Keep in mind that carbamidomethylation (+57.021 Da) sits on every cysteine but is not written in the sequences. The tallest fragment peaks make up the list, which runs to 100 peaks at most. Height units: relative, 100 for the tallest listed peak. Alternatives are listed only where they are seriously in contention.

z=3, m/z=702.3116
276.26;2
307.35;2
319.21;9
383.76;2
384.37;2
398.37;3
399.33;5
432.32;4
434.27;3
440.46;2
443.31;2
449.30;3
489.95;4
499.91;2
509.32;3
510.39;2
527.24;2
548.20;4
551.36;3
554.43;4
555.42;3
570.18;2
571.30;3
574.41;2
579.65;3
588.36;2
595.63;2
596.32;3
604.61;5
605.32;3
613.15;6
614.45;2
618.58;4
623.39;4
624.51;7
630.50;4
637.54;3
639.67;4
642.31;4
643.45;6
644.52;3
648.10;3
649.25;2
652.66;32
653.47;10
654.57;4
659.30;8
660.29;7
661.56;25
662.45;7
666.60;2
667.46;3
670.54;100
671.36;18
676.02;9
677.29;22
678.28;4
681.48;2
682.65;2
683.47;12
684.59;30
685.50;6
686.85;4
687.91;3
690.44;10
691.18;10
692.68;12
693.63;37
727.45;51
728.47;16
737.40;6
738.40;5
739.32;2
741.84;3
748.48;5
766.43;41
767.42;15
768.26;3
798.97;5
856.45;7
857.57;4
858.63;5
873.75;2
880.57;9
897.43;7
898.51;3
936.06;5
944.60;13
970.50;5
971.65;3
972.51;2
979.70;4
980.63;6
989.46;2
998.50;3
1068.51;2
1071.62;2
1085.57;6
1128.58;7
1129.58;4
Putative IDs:
1. YAHSHGIPDETCNNYQAK | 99%
PTMs: only the fixed ones; Chemical formula: C89H129N27O31S; Mass error: +2.9 ppm; Measured neutral mass: 2103.913 Da; Order taken from the database: Y1-H5, G6-I7, P8-E10, A17-K18
Fragment assignments: y4 at 509.32, b5 at 596.32, y5 at 623.39, y11-H2O++ at 661.56, y11++ at 670.54, b12-H2O++ at 676.02, b12++ at 684.59, y6 at 737.40, b7 at 766.43, b7 isotope at 767.42, b15++ at 880.57, y7 at 897.43, y7 isotope at 898.51, b16++ at 944.60, y8 at 998.50

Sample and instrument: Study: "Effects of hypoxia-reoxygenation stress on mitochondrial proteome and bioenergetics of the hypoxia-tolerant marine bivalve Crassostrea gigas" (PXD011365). The sample comes from Magallana gigas. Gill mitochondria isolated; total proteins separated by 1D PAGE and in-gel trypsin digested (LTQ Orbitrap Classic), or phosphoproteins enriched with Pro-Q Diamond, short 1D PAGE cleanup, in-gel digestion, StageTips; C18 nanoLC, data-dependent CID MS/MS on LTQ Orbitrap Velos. Recorded for this sample: material: gill mitochondria; extract: phosphoprotein-enriched mitochondrial proteins. The proteins underwent trypsin digestion. Fragment tolerance: 0.5 m/z.